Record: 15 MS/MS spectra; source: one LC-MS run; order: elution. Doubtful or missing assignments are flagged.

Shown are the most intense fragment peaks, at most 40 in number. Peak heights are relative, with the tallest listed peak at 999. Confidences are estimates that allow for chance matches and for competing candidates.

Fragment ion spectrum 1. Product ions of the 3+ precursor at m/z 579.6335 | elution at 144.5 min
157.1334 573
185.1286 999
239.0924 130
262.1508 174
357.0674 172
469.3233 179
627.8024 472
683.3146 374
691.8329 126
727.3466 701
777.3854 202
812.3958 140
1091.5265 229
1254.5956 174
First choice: IAVAQYSDDVKVE(cam)SR (confidence 0.25) / IAVAQYSDD(cam)VKVESR (confidence 0.20) / IAVAQYSD(cam)DVKVESR (confidence 0.20) / IAVAQYSDDVK(cam)VESR (confidence 0.05)
Peak labels (best match): a2+ at 157.1334, b2+ at 185.1286, y2+ at 262.1508, y10++ at 627.8024, y11-NH3++ at 683.3146, y11++ at 691.8329, y12++ at 727.3466, y14++ at 812.3958, y9+ at 1091.5265, y10+ at 1254.5956

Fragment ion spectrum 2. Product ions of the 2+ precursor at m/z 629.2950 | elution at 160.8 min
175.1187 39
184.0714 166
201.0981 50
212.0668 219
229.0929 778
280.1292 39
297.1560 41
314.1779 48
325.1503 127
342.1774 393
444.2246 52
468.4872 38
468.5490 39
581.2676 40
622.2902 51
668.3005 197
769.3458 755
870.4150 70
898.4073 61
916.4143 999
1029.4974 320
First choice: NNLFTSS(fo)AGYR (confidence 0.80)
Peak labels: y1+ at 175.1187, a2+ at 201.0981, b2-NH3+ at 212.0668, b2+ at 229.0929, b3-NH3+ at 325.1503, b3+ at 342.1774, y5+ at 581.2676, y6+ at 668.3005, y7+ at 769.3458, y8-H2O+ at 898.4073, y8+ at 916.4143, y9+ at 1029.4974

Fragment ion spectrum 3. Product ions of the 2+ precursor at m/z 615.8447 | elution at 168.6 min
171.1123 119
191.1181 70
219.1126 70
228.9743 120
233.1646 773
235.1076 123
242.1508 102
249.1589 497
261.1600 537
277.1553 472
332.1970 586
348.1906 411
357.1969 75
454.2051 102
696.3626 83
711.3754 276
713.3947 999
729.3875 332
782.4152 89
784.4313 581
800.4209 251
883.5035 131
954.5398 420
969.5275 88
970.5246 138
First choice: unidentified

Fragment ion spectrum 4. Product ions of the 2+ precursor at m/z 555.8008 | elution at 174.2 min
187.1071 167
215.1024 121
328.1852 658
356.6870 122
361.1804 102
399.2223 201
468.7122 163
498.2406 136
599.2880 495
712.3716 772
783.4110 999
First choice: (fo)-SVLALTHEGR (confidence 0.75) / S(fo)VLALTHEGR (confidence 0.10)
Peak labels (best match): a2+ at 187.1071, b2+ at 215.1024, b3+ at 328.1852, y6++ at 356.6870, y3+ at 361.1804, b4+ at 399.2223, y4+ at 498.2406, y5+ at 599.2880, y6+ at 712.3716, y7+ at 783.4110

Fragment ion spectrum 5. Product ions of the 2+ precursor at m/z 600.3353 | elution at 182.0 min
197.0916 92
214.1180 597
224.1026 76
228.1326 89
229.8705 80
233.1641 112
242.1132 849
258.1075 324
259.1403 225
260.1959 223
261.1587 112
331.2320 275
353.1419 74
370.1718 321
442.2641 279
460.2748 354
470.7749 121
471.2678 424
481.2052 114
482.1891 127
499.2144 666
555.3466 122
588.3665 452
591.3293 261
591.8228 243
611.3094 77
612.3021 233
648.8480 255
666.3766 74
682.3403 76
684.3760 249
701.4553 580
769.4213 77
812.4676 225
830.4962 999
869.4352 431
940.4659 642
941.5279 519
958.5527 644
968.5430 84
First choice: (fo)-NVQELKEAIK (confidence 0.85)
Peak labels: a2+ at 214.1180, b2-H2O+ at 224.1026, int. VQ at 228.1326, b2+ at 242.1132, int. QE at 258.1075, y2+ at 260.1959, y3+ at 331.2320, b3-NH3+ at 353.1419, b3+ at 370.1718, y4-H2O+ at 442.2641, y4+ at 460.2748, y8-H2O++ at 470.7749, y8-NH3++ at 471.2678, b4-H2O+ at 481.2052, b4-NH3+ at 482.1891, b4+ at 499.2144, y5+ at 588.3665, prec-H2O++ at 591.3293, prec-NH3++ at 591.8228, b5+ at 612.3021, y6+ at 701.4553, y7+ at 830.4962, b7+ at 869.4352, b8+ at 940.4659, y8-NH3+ at 941.5279, y8+ at 958.5527

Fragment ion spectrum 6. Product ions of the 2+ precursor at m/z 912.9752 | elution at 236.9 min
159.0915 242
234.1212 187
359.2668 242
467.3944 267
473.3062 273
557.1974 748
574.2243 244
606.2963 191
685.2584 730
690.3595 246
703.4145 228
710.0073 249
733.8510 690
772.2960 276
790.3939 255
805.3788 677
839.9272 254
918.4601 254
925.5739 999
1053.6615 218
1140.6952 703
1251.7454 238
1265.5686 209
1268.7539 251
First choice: (fo)-FDEHQSKPEILNLVK (confidence 0.85)
Peak labels: y3+ at 359.2668, y4+ at 473.3062, b4+ at 557.1974, b5+ at 685.2584, y12++ at 703.4145, b12++ at 733.8510, b6+ at 772.2960, b13++ at 790.3939, b14++ at 839.9272, y8+ at 925.5739, y9+ at 1053.6615, y10+ at 1140.6952, y11-NH3+ at 1251.7454, y11+ at 1268.7539

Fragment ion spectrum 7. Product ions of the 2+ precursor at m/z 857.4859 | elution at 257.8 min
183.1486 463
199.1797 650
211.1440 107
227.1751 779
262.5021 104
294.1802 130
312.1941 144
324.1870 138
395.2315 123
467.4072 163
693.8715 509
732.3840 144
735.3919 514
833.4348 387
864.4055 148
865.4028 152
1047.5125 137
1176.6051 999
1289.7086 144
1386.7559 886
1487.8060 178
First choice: LLTPITT(fo)LTSEQIQK (confidence 0.20) / LLTPIT(fo)TLTSEQIQK (confidence 0.20)
Peak labels (best match): int. PI-CO at 183.1486, a2+ at 199.1797, int. PI at 211.1440, b2+ at 227.1751, int. LTP-H2O at 294.1802, int. LTP at 312.1941, y12++ at 693.8715, y6+ at 732.3840, y13-H2O++ at 735.3919, y7+ at 833.4348, y10+ at 1176.6051, y11+ at 1289.7086, y12+ at 1386.7559, y13+ at 1487.8060

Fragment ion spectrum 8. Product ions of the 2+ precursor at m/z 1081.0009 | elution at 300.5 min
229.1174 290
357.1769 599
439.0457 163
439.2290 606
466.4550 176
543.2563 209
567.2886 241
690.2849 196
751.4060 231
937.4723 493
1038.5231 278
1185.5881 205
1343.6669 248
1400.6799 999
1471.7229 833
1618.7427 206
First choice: (fo)-SLQWM(ox)AGGTFTGEALQYTR (confidence 0.70) / S(fo)LQWM(ox)AGGTFTGEALQYTR (confidence 0.20)
Peak labels (best match): b2+ at 229.1174, b3+ at 357.1769, y3+ at 439.2290, b4+ at 543.2563, y4+ at 567.2886, b5+ at 690.2849, y6+ at 751.4060, y8+ at 937.4723, y9+ at 1038.5231, y10+ at 1185.5881, y12+ at 1343.6669, y13+ at 1400.6799, y14+ at 1471.7229, y15+ at 1618.7427

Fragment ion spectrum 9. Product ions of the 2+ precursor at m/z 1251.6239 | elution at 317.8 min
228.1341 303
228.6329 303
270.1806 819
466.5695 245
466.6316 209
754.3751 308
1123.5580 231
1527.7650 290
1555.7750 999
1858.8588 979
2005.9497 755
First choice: VGLVQFSDTPVTEFS(fo)LNTYQTK (confidence 0.20) / VGLVQFSDTPVT(fo)EFSLNTYQTK (confidence 0.10) / VGLVQFS(fo)DTPVTEFSLNTYQTK (confidence 0.05)
Peak labels (best match): int. VQ at 228.1341, b3+ at 270.1806, y6+ at 754.3751, y13+ at 1555.7750, y16+ at 1858.8588, y17+ at 2005.9497

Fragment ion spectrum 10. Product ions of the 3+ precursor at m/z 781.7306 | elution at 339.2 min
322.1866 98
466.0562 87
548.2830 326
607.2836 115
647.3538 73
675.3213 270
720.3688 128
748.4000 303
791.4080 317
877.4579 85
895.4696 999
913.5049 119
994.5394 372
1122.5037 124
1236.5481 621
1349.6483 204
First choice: (fo)-AELQHIATDDNLVFTVPEFR (confidence 0.55)
Peak labels: y2+ at 322.1866, y4+ at 548.2830, b5+ at 607.2836, y5+ at 647.3538, b12++ at 675.3213, b6+ at 720.3688, y6+ at 748.4000, b7+ at 791.4080, y7-H2O+ at 877.4579, y7+ at 895.4696, y8+ at 994.5394, b10+ at 1122.5037, b11+ at 1236.5481, b12+ at 1349.6483

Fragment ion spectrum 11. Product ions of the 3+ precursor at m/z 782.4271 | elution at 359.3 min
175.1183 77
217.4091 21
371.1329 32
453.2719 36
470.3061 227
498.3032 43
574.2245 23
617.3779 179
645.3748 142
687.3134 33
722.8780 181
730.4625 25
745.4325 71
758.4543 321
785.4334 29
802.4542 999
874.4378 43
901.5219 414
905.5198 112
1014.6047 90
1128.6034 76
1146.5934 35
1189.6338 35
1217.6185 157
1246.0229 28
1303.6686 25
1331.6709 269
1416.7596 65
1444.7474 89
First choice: RDILFLFD(-h2o)GSANLVGQFPVVR (confidence 0.70) / RDILFLFDGS(-h2o)ANLVGQFPVVR (confidence 0.15)
Peak labels (best match): y1+ at 175.1183, y4+ at 470.3061, b4+ at 498.3032, y5+ at 617.3779, b5+ at 645.3748, b13++ at 722.8780, a6+ at 730.4625, y6+ at 745.4325, b6+ at 758.4543, y7-NH3+ at 785.4334, y7+ at 802.4542, y8+ at 901.5219, b7+ at 905.5198, y9+ at 1014.6047, b10+ at 1146.5934, a11+ at 1189.6338, b11+ at 1217.6185, a12+ at 1303.6686, b12+ at 1331.6709, a13+ at 1416.7596, b13+ at 1444.7474

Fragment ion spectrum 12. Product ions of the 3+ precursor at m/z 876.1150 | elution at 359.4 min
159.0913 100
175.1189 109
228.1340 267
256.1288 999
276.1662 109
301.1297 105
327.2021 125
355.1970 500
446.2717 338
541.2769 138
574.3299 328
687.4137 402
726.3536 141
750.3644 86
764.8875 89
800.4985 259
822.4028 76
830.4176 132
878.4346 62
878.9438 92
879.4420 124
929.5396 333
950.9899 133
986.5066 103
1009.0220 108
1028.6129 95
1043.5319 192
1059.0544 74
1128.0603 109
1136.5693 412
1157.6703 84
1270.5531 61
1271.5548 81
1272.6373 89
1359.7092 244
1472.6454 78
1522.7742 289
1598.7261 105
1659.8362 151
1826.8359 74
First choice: (fo)-NLVWNAGALHYSDEVEIIQGLTR (confidence 0.90)
Peak labels: W immonium at 159.0913, y1+ at 175.1189, a2+ at 228.1340, b2+ at 256.1288, y2+ at 276.1662, int. WN at 301.1297, a3+ at 327.2021, b3+ at 355.1970, y4+ at 446.2717, b4+ at 541.2769, y5+ at 574.3299, y6+ at 687.4137, b6+ at 726.3536, y7+ at 800.4985, y14++ at 830.4176, y8+ at 929.5396, y17++ at 950.9899, y18++ at 986.5066, y9+ at 1028.6129, y19++ at 1043.5319, y20-NH3++ at 1128.0603, y20++ at 1136.5693, y12+ at 1359.7092, y13+ at 1522.7742, b14+ at 1598.7261, y14+ at 1659.8362, b16+ at 1826.8359

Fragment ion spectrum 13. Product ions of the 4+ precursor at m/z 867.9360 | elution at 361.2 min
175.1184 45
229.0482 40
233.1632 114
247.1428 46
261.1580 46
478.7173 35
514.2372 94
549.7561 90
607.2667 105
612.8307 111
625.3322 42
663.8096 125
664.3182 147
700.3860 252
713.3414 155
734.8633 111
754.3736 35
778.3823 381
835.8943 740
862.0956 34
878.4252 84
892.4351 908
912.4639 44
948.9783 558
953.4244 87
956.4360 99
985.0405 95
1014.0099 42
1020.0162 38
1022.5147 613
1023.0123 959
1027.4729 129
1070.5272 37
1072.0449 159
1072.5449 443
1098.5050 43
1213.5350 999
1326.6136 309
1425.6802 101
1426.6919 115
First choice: YPPPAVESDAADIVFLIDSS(fo)EGVRPDGFAHIR (confidence 0.45) / PYPPAVESDAADIVFLIDSS(fo)EGVRPDGFAHIR (confidence 0.35)
Peak labels (best match): y1+ at 175.1184, int. FL-CO at 233.1632, int. VF at 247.1428, int. FL at 261.1580, y11++ at 612.8307, b6+ at 625.3322, y6+ at 700.3860, y13++ at 734.8633, b7+ at 754.3736, y14++ at 778.3823, y15++ at 835.8943, y16++ at 892.4351, y8+ at 912.4639, y17++ at 948.9783, b9+ at 956.4360, y18++ at 1022.5147, y18++ isotope at 1023.0123, b10+ at 1027.4729, y19++ at 1072.0449, b11+ at 1098.5050, b12+ at 1213.5350, b13+ at 1326.6136, b14+ at 1425.6802, b14+ isotope at 1426.6919

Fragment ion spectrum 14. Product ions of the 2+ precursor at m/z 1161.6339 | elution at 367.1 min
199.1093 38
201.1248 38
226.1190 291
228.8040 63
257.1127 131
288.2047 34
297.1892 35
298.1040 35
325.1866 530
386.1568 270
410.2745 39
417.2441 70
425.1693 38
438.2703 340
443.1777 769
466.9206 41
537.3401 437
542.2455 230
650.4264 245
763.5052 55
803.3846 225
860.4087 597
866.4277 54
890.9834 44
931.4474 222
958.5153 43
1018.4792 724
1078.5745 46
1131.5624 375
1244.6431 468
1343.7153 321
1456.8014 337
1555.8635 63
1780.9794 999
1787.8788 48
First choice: VE(me)E(me)GVPQVLVLISAGPSSDEIR (confidence 0.85)
Peak labels: int. IS at 201.1248, int. PQ at 226.1190, y2+ at 288.2047, int. VPQ at 325.1866, y3+ at 417.2441, int. PQVL at 438.2703, int. PQVLV at 537.3401, int. PQVLVL at 650.4264, y7+ at 803.3846, y8+ at 860.4087, y17++ at 890.9834, y9+ at 931.4474, y10+ at 1018.4792, y11+ at 1131.5624, y12+ at 1244.6431, y13+ at 1343.7153, y14+ at 1456.8014, y15+ at 1555.8635, y17+ at 1780.9794

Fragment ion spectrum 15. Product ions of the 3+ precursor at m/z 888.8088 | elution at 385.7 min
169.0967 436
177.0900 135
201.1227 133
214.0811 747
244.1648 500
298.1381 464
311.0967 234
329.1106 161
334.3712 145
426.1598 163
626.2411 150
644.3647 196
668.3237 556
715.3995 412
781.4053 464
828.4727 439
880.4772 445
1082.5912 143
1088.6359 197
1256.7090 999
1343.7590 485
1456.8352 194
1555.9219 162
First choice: (fo)-NADPAELEQIVLSPAFILAAESLPK (confidence 0.85)
Peak labels: int. PA at 169.0967, int. LS at 201.1227, b2+ at 214.0811, y2+ at 244.1648, int. PAE at 298.1381, b3-H2O+ at 311.0967, b3+ at 329.1106, b4+ at 426.1598, b6+ at 626.2411, y6+ at 644.3647, int. PAELEQ at 668.3237, y7+ at 715.3995, y8+ at 828.4727, y10+ at 1088.6359, y12+ at 1256.7090, y13+ at 1343.7590, y14+ at 1456.8352, y15+ at 1555.9219

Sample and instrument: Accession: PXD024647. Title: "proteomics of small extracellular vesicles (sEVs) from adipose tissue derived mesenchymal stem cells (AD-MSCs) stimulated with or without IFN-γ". The sample is from Homo sapiens. The sample: strain: adipose tissue-derived mesenchymal stem cells (passage 4); material: small extracellular vesicles from culture supernatant; treatment: none (control); medium: serum-free advanced DMEM with GlutaMAX; time: 48 h conditioning; extract: ultracentrifugation-enriched small extracellular vesicles, tryptic digest. Proteolysis: trypsin. Measurements were performed with Q Exactive HF as the instrument.